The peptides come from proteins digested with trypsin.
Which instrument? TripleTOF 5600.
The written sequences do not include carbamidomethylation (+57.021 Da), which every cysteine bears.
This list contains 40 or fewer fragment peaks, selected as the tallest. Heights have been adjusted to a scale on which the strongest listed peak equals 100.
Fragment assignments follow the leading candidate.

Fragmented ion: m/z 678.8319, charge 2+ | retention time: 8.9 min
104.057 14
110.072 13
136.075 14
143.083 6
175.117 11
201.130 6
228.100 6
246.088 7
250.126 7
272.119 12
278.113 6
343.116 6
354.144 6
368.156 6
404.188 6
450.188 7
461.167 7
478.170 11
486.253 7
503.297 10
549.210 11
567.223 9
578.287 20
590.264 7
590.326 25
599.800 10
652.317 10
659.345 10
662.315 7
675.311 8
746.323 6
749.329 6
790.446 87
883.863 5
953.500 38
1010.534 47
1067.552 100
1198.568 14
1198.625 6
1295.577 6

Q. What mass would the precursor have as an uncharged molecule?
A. 1355.649 Da, where the mass equals 2 times (m/z − 1.00728).

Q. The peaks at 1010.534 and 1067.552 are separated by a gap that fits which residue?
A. The spacing of 57.018 matches glycine (G), whose residue mass is 57.021.

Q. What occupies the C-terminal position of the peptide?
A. It is arginine (R).

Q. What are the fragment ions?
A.
y1 175.117
y4 503.297
y5 590.326
y7 790.446
y8 953.500
y9 1010.534
y10 1067.552
y11 1198.568
y11(2+) 599.800
b6 567.223
y6-H2O 659.345
b6-H2O 549.210
b8-H2O 749.329
internal GGY 278.113
imm. Y 136.075

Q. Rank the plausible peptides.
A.
1. ASMGGYISSQTVR	0.99

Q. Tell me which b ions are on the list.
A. b6.